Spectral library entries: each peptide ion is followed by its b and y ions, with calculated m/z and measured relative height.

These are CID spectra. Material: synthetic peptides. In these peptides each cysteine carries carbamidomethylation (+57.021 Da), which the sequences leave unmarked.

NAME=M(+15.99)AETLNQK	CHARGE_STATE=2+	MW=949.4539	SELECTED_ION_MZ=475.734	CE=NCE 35
#1 147.113(7) (y1)
#2 219.080(56) (b2)
#3 275.171(15) (y2)
#4 302.177(5) (y5++)
#5 348.122(47) (b3)
#6 366.698(7) (y6++)
#7 389.214(53) (y3)
#8 402.217(7) (y7++)
#9 449.170(44) (b4)
#10 502.298(34) (y4)
#11 562.254(19) (b5)
#12 603.346(92) (y5)
#13 676.297(10) (b6)
#14 732.389(100) (y6)
#15 803.426(15) (y7)
#16 804.356(15) (b7)

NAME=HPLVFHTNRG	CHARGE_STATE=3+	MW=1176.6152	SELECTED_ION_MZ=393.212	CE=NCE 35
#1 235.119(7) (b2)
#2 292.649(9) (y5++)
#3 297.674(1) (b5++)
#4 346.183(6) (y3)
#5 348.203(24) (b3)
#6 366.203(13) (b6++)
#7 415.717(9) (y7++)
#8 416.727(6) (b7++)
#9 447.231(33) (y4)
#10 472.259(11) (y8++)
#11 520.785(100) (y9++)
#12 584.290(7) (y5)
#13 594.340(12) (b5)
#14 731.358(6) (y6)
#15 830.427(3) (y7)

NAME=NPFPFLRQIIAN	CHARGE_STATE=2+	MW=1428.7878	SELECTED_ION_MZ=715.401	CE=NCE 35
#1 212.103(4) (b2)
#2 317.182(6) (y3)
#3 357.716(2) (y6++)
#4 359.171(30) (b3)
#5 414.259(3) (y7++)
#6 430.266(3) (y4)
#7 436.742(2) (b7++)
#8 456.224(3) (b4)
#9 487.793(9) (y8++)
#10 500.772(10) (b8++)
#11 536.319(10) (y9++)
#12 557.314(48) (b9++)
#13 558.325(11) (y5)
#14 603.293(5) (b5)
#15 609.853(73) (y10++)
#16 613.856(78) (b10++)
#17 649.374(100) (b11++)
#18 658.380(28) (y11++)
#19 827.510(5) (y7)
#20 872.478(9) (b7)
#21 974.578(5) (y8)
#22 1000.536(4) (b8)
#23 1071.631(91) (y9)
#24 1113.620(31) (b9)
#25 1218.699(4) (y10)
#26 1226.704(22) (b10)
#27 1297.742(2) (b11)

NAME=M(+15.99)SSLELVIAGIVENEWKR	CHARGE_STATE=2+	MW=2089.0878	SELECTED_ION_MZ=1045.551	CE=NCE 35
#1 489.293(5) (y3)
#2 618.336(5) (y4)
#3 677.317(5) (b6)
#4 732.379(16) (y5)
#5 763.938(5) (y13++)
#6 776.386(13) (b7)
#7 828.459(5) (y14++)
#8 861.421(24) (y6)
#9 885.001(3) (y15++)
#10 889.470(8) (b8)
#11 928.517(8) (y16++)
#12 960.507(45) (b9)
#13 1017.529(13) (b10)
#14 1073.574(16) (y8)
#15 1130.595(100) (y9)
#16 1201.632(79) (y10)
#17 1229.681(3) (b12)
#18 1314.716(76) (y11)
#19 1413.785(29) (y12)
#20 1526.869(13) (y13)
#21 1655.911(5) (y14)